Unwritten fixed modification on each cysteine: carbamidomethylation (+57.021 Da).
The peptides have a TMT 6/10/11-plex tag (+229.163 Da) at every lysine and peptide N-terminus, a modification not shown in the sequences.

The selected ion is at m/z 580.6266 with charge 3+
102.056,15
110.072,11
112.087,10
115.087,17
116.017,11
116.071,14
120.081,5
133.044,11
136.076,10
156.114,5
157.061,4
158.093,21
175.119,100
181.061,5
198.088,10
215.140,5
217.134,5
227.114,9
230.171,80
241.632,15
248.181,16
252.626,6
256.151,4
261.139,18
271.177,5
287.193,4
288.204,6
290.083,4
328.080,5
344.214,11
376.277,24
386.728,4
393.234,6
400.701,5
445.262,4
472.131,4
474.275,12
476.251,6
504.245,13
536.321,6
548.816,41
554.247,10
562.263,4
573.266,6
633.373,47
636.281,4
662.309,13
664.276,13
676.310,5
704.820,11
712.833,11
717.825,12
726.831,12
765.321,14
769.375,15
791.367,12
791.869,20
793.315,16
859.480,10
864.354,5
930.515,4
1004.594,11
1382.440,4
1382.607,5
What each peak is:
y1+: 175.119
y2+: 288.204
y4+: 536.321
y5+: 633.373
y8++: 474.275
b1+: 344.214
b2+: 504.245
b3+: 664.276
b4+: 793.315
b5+: 864.354
b7++: 554.247
b9++: 676.310
b10++: 726.831
y1-NH3+: 158.093
y2-NH3+: 271.177
y6-NH3++: 386.728
y7-NH3+: 859.480
y8-NH3+: 930.515
b10-H2O++: 717.825
a2+: 476.251
a3+: 636.281
a4+: 765.321
imm E: 102.056
imm R-NH3: 112.087
imm F: 120.081
imm C(cam): 133.044
intact tag: 230.171
Leading candidate: NCCEASRPFTLR
Reliability: 99%
Modifications: only the fixed ones; Chemical formula: C69[13C]4H119N22[15N]O22S2; Precursor mass error: +7.7 ppm; Matched intensity: 55%; Backbone bonds with an ion: 10 of 11; Protein match: Phospholipid scramblase 2 (Plscr2, Q9DCW2); Protein positions: 150-161; Neutral mass: 1738.858 Da; Order not fixed by the main ion series: S6-R7

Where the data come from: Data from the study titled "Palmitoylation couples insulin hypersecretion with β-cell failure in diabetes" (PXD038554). The sample was sourced from Mus musculus. Digestion enzyme: trypsin. The measurements were made on Q Exactive HF.